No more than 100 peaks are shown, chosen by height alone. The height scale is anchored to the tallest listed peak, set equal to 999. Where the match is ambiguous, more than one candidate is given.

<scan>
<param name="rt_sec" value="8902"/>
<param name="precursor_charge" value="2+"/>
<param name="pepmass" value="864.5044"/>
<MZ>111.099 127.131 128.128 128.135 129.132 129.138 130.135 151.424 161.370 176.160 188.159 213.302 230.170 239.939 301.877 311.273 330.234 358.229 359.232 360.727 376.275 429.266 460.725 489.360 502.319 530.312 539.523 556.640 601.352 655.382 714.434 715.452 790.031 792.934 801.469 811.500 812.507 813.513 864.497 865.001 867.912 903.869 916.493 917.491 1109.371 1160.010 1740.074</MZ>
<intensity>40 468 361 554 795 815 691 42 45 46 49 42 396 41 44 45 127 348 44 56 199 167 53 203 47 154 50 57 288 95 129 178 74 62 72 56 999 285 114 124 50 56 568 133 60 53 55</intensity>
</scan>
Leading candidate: [TMT6plex]-QATAISDPPELK[TMT6plex] (0.99)
Modified residues: a TMT 6/10/11-plex tag on the N-terminus and a TMT 6/10/11-plex tag on K12 | Formula: C71[13C]8H132N16[15N]2O24 | Calculated mass: 1726.9871 Da | Mass error: +4.1 ppm | Matched intensity: 88% | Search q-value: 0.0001 | Neutral mass: 1726.994 Da
Peaks accounted for: y1 (376.275), y2 (489.360), y4 (715.452), y5 (812.507), b1 (358.229), b2 (429.266), b3 (530.312), b4 (601.352), b5 (714.434), b6 (801.469), b7 (916.493), a1 (330.234), a3 (502.319), parent 2+ (864.497), whole tag (230.170), tag reporter (127.131), tag reporter (128.128), tag reporter (128.135), tag reporter (129.132), tag reporter (129.138), tag reporter (130.135), b1 13C (359.232), y5 13C (813.513), parent 2+ 13C (865.001), b7 13C (917.491)

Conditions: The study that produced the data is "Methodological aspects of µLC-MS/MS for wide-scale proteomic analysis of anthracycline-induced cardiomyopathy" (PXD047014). In terms of species, the sample is from Oryctolagus cuniculus. Sample details: strain: New Zealand White; material: left ventricular myocardium; tmt channels: daunorubicin-treated and saline control, 3 animals each. Proteins were proteolysed with trypsin. The measurements used Q Exactive as the mass spectrometer and HCD for fragmentation.